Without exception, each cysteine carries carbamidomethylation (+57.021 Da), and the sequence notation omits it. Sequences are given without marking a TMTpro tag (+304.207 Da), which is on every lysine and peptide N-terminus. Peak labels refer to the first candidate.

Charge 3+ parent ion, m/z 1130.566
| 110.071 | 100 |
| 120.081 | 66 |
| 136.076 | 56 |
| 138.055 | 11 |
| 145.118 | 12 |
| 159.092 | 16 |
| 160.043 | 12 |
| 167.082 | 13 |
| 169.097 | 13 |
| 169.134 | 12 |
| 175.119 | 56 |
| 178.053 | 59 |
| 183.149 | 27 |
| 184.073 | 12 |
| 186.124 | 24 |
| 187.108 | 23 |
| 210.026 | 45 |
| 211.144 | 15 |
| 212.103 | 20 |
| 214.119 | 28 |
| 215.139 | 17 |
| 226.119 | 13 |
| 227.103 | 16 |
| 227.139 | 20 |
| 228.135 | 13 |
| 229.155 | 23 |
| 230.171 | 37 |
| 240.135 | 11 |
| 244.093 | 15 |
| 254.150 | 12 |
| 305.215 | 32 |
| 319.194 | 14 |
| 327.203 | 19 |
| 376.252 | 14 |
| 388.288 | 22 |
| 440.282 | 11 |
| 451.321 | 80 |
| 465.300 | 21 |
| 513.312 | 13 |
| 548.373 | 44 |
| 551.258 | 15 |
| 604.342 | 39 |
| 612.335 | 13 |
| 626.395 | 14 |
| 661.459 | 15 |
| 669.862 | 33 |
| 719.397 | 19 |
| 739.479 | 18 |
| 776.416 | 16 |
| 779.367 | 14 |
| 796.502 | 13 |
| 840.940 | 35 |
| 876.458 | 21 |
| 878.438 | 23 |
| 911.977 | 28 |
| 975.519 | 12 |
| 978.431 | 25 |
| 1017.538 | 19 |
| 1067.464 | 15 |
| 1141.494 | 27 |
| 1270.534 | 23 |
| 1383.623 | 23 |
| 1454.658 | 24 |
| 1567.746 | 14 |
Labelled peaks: 175.119 y1 +R | 978.431 y9 | 1141.494 y10 +Y | 1270.534 y11 +E | 1383.623 y12 +L | 1454.658 y13 +A | 1567.746 y14 +L | 376.252 b1 +A | 513.312 b2 +H | 626.395 b3 +I | 739.479 b4 +L | 796.502 b5 +G | 604.342 b10++ | 669.862 b11++ +M | 719.397 b12++ +V | 776.416 b13++ +N | 840.940 b14++ +E | 876.458 b15++ +A | 911.977 b16++ +A | 212.103 internal GPG | 226.119 internal PGA | 327.203 internal AALA | 110.071 H immonium | 136.076 Y immonium | 305.215 cleaved tag
Matches:
1. AHILGPGAGEMVNEAALALEYGASCEDIAR (confidence 99%)
PTMs: only the fixed ones; Molecular formula: C139[13C]7H234N38[15N]2O48S2; Monoisotopic mass: 3388.6716 Da; Cleavages seen: 18 of 29; From protein: Dihydrolipoyl dehydrogenase, mitochondrial (Dld, O08749); Species: Mus musculus; Peptide ends: one end was not made by the enzyme

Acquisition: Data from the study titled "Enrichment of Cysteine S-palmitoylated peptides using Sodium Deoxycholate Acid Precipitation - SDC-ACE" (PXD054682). Species listed for the study: Acyrthosiphon pisum and Mus musculus. The sample: material: tissue membrane protein fraction (pooled TMT mix of six tissues); tmt channels: kidney, heart, brain, liver, brown adipose tissue, white adipose tissue (2 replicates each), tissue mixture; extract: SDC-ACE enriched de-palmitoylated peptides; method: TMTpro labelling, high pH RP fractionation, Orbitrap Exploris 480, HCD; fraction: high pH fraction 04. Digestion protease: trypsin. MS/MS fragmentation: HCD.